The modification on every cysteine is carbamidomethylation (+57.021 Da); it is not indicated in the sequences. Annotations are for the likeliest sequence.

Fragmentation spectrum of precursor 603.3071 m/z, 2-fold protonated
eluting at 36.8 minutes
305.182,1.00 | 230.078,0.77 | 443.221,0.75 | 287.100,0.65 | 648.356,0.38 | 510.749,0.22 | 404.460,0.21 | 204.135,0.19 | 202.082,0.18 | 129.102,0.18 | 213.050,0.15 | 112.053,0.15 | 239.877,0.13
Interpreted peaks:
- 204.135: y2 +GK
- 305.182: y3 +T
- 648.356: y6 +TEI
- 230.078: b2 +ND
- 287.100: b3 +G
- 129.102: y1-H2O
- 213.050: b2-NH3
- 202.082: a2
Match: NDGASITEITGK [90%]
Molecular formula: C49H84N14O21
Error: +5.1 ppm
Intensity explained: 71%
Cleavages seen: 5 of 11
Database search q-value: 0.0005
Observed mass: 1204.600 Da

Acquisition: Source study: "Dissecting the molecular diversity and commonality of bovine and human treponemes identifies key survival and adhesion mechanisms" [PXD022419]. Sample conditions: material: cell pellet. Digest: trypsin. Instrument: Q Exactive.